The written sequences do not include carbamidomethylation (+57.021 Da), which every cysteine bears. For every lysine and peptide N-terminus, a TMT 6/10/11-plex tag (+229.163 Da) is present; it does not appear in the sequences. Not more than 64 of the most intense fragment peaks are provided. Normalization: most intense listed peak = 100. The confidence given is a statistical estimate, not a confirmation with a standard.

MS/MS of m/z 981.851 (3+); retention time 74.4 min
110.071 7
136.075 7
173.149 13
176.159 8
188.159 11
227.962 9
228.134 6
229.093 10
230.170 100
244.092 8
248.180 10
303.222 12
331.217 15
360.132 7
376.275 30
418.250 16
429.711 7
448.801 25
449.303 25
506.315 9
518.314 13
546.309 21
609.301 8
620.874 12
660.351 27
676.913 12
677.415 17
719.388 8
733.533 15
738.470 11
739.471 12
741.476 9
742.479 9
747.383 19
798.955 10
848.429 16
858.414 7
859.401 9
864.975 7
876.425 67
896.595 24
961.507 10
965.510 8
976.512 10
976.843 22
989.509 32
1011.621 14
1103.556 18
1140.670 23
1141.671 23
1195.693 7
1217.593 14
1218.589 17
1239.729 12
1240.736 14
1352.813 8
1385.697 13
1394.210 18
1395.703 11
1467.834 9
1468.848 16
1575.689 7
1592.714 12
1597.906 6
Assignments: 376.28 -> y1, 733.53 -> y2, 896.60 -> y3, 448.80 -> y3++, 1011.62 -> y4, 506.32 -> y4++, 1140.67 -> y5, 1239.73 -> y6, 1352.81 -> y7, 676.91 -> y7++, 1467.83 -> y8, 331.22 -> b1, 418.25 -> b2, 546.31 -> b3, 660.35 -> b4, 747.38 -> b5, 876.43 -> b6, 989.51 -> b7, 1103.56 -> b8, 1217.59 -> b9, 858.41 -> b6-H2O, 859.40 -> b6-NH3, 303.22 -> a1, 518.31 -> a3, 719.39 -> a5, 848.43 -> a6, 228.13 -> internal LN, 229.09 -> internal NN, 244.09 -> internal QD, 360.13 -> internal NNM, 136.08 -> immonium Y, 230.17 -> whole tag, 449.30 -> y3++ isotope, 677.42 -> y7++ isotope, 1141.67 -> y5 isotope, 1218.59 -> b9 isotope, 1240.74 -> y6 isotope
Possible peptides:
1. TSQNSELNNMQDLVEDYKK | 99%
Mods: only the fixed ones
Formula: C117[13C]12H210N29[15N]3O43S
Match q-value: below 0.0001
From protein: Keratin, type II cytoskeletal 2 epidermal (KRT2, P35908)
Organism: Homo sapiens
Residues whose order the peaks leave open: M10-Q11

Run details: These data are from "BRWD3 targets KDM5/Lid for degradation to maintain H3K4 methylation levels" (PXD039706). Material from Drosophila melanogaster was analysed. Conditions of this sample: material: embryos; time: 18-24 h after egg laying; extract: anti-HA immunoprecipitation; mixed conditions: BRWD3-HA IP and Oregon-R control IP, 3 replicates each. Proteins were proteolysed with trypsin. For these measurements the instrument was Orbitrap Fusion and fragmentation was done by HCD.